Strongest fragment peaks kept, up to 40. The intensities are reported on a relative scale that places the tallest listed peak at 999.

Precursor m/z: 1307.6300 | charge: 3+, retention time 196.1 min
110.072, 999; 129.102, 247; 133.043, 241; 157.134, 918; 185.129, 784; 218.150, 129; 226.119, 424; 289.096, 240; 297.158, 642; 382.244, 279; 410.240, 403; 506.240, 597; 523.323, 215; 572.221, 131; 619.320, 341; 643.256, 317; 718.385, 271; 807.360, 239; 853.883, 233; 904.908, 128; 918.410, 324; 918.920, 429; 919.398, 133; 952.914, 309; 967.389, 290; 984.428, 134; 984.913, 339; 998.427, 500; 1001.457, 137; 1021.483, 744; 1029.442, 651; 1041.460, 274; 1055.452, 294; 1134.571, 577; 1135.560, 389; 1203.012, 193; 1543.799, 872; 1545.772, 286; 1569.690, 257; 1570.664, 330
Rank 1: LRAIVDC[Carbamidomethyl]GFEHPSEVQHEC[Carbamidomethyl]IPQAILGMDVLC[Carbamidomethyl]QAK
Assignment confidence: 60%
Precursor neutral mass: 3919.868 Da
Fragment assignments: 110.072 is imm. H | 1543.799 is y14 | 1021.483 is y9 | 297.158 is internal PQA | 506.240 is y4 | 1134.571 is y10 | 410.240 is internal IPQA | 619.320 is y5 | 718.385 is y6 | 129.102 is y1-H2O | 133.043 is imm. C(cam) | 523.323 is internal PQAIL | 218.150 is y2

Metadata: Derived from Homo sapiens. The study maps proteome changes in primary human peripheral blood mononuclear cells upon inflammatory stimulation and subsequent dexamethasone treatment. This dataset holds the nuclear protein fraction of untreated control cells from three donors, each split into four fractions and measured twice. Conditions of this sample: material: peripheral blood mononuclear cells; treatment: untreated control; extract: nuclear proteins; method: Q Exactive LC-MS/MS. Peptide fragmentation: HCD.